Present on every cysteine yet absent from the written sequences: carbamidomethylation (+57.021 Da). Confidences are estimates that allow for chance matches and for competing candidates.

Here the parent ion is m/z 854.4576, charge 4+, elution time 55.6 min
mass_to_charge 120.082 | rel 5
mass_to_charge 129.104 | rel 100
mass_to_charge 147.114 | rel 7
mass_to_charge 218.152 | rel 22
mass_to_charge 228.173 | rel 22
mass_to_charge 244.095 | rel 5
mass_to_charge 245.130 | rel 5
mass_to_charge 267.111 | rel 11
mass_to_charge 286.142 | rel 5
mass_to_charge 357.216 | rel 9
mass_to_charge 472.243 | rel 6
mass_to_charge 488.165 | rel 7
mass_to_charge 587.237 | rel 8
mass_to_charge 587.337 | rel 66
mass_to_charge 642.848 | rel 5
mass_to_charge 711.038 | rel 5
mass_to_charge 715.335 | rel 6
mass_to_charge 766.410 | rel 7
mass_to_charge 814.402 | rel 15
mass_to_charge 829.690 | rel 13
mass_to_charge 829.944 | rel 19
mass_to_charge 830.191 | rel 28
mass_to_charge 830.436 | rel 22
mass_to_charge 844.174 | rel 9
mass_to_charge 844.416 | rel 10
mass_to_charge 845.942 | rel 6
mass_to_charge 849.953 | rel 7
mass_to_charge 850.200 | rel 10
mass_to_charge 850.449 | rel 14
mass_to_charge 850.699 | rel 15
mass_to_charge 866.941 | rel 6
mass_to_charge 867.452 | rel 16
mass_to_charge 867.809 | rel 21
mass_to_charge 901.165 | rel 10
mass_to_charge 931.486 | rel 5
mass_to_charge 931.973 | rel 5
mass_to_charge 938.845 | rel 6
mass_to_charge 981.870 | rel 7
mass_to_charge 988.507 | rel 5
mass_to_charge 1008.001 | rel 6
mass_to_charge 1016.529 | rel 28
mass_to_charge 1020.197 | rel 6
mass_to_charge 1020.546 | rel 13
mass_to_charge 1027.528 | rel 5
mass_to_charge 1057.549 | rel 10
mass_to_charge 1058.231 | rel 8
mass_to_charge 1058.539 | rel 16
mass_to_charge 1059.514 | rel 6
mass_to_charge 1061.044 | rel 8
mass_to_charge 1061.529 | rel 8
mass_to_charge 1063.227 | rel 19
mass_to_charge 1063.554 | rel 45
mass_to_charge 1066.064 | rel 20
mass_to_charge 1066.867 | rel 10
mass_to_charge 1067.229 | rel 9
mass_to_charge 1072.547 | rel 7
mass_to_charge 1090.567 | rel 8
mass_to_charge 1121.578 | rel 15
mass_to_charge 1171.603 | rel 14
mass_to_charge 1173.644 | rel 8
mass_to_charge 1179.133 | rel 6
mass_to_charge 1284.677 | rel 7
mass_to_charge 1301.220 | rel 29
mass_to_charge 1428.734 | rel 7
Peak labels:
- y1 +K, 147.11
- y2 +A, 218.15
- y10, 1173.64
- y10 2+, 587.34
- y15 2+, 866.94
- y18 2+ +GNK, 1016.53
- y19 2+ +V, 1066.06
- y19 3+, 711.04
- y21 2+ +LL, 1179.13
- y23 2+ +PF, 1301.22
- y23 3+, 867.81
- y25 3+ +NV, 938.85
- y26 3+ +E, 981.87
- y27 3+ +D, 1020.20
- y28 3+ +E, 1063.23
- y29 4+ +K, 829.69
- b2 +VK, 228.17
- b3 +E, 357.22
- b4 +D, 472.24
- b6 +EN, 715.34
- b7 +V, 814.40
- b9 +PF, 1058.54
- b10 +L, 1171.60
- b11 +L, 1284.68
- b11 2+, 642.85
- b20 2+, 1121.58
- y1-H2O, 129.10
- y18-NH3 2+, 1008.00
- y19-NH3 2+, 1057.55
- precursor-H2O 4+, 849.95
- precursor-NH3 4+, 850.20
- int(EN), 244.10
- int(PF), 245.13
- int(EDEN), 488.17
- F immonium, 120.08
- y29 4+ 13C, 829.94
- y29 4+ 13C2, 830.19
- y29 4+ 13C3, 830.44
- precursor-NH3 4+ 13C, 850.45
- precursor-NH3 4+ 13C2, 850.70
- y28 3+ 13C, 1063.55
Leading candidate: VKEDENVPFLLVGNKSDLEDKRQVSVEEAK [0.90]
Modifications: none; Formula: C148H244N40O52; Explained intensity: 78%; Bond coverage: 15 of 29; Residues the ladder does not order: P8-F9, G13-K15, S16-D20, K21-E28

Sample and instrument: Biological source: Homo sapiens. The sample: extract: whole proteome; method: triplex SILAC (light/medium/heavy), basic reversed-phase fractionation, Q Exactive; silac mix: light lenalidomide 1 uM, medium lenalidomide 10 uM, heavy DMSO; fraction: 03. enzyme=trypsin. The technique used to fragment the peptides was HCD.